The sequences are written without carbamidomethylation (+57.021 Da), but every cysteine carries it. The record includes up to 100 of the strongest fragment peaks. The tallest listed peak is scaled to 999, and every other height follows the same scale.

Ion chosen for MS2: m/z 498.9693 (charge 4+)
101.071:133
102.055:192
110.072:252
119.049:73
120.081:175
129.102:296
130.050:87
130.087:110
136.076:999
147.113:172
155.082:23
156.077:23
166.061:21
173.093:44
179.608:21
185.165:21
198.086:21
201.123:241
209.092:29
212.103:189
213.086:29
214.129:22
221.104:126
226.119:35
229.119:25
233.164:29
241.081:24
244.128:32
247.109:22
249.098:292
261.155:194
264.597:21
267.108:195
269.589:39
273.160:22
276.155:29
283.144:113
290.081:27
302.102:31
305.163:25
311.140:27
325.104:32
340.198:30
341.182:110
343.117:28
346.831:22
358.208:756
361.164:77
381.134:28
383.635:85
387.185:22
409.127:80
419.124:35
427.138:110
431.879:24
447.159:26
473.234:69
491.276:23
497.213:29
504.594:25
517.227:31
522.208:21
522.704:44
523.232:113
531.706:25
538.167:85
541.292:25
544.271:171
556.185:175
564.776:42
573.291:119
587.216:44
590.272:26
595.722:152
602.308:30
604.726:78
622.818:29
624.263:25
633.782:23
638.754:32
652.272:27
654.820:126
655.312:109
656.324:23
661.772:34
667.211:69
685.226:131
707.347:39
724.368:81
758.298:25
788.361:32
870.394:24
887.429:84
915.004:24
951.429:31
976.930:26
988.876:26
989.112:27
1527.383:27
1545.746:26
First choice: EHCEEYGRM[Oxidation]LQADPNK
P(correct): 0.99
Next best: n/a
Calculated mass: 1991.8466 Da; Mass error: +0.8 ppm; Share of listed intensity explained: 70%; Protein match: RNA-splicing ligase RtcB homolog (RTCB, Q9Y3I0); Location: 191-206; Taxon: Homo sapiens; Measured neutral mass: 1991.848 Da; Order taken from the database: E1-H2, G7-M9, L10-Q11
Ions assigned: 101.071: Q immonium, 102.055: a1, 110.072: H immonium, 129.102: y1-H2O, 130.087: y1-NH3, 136.076: Y immonium, 147.113: y1, 179.608: y3²⁺, 212.103: internal-PN, 213.086: internal-DP, 214.129: internal-GR, 244.128: y2-NH3, 249.098: b2-H2O, 261.155: y2, 267.108: b2, 269.589: b4-H2O²⁺, 290.081: internal-CE, 340.198: y3-H2O, 341.182: y3-NH3, 343.117: b5²⁺, 358.208: y3, 361.164: internal-GRM[Oxidation], 409.127: b3-H2O, 419.124: internal-CEE, 427.138: b3, 473.234: y4, 522.208: b8-H2O²⁺, 522.704: b8-NH3²⁺, 538.167: b4-H2O, 541.292: y10-CH4SO²⁺, 544.271: y5, 556.185: b4, 564.776: y10-NH3²⁺, 573.291: y10²⁺, 595.722: b9-H2O²⁺, 604.726: b9²⁺, 622.818: y11-CH4SO²⁺, 652.272: b10-H2O²⁺, 654.820: y11²⁺, 655.312: y6-NH3, 667.211: b5-H2O, 685.226: b5

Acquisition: The specimen is from Homo sapiens. The sample: method: Q Exactive, LC-MS/MS. The peptides come from proteins digested with trypsin. Fragmentation method: HCD.